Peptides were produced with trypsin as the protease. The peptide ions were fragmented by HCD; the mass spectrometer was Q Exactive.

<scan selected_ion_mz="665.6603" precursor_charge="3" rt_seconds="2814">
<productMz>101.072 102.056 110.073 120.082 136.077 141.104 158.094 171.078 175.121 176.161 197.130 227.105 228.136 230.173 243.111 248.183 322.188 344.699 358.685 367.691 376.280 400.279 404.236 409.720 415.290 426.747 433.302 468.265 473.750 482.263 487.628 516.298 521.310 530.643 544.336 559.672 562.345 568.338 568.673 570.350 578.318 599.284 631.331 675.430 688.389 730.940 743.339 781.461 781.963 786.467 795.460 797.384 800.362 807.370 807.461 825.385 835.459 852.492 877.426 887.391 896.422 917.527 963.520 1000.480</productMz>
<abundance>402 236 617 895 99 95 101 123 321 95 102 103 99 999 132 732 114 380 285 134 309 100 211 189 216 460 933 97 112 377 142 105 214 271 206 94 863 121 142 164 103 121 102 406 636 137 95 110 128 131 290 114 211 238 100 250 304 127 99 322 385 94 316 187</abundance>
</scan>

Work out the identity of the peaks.
cleaved tag at 230.173 | imm. F at 120.082 | b7 at 896.422 | y9 at 887.391 | y1 at 175.121 | b6 at 825.385 | b6-H2O at 807.370 | y8 at 800.362 | y10 at 1000.480 | y5 at 599.284 | a6 at 797.384 | b4 at 578.318 | y1-NH3 at 158.094 | imm. Y at 136.077 | y7 at 743.339

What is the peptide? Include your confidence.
{"(+229.16)-GFSGC(+57.02)SAVLSGGSSSSYR": "99%"}

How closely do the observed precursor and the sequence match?
Using the theoretical m/z of 665.6528, one obtains an error of +11.2 ppm.

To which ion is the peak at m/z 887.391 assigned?
That peak, m/z 887.391, is y9: the last 9 residues (SGGSSSSYR), charge 1+.

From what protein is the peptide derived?
Keratin, type II cytoskeletal 73 (Krt73, Q6NXH9, Mus musculus), residues 15 to 32 (not unique: other genes encoding it, 1).

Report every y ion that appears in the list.
y1, y5, y7, y8, y9 and y10.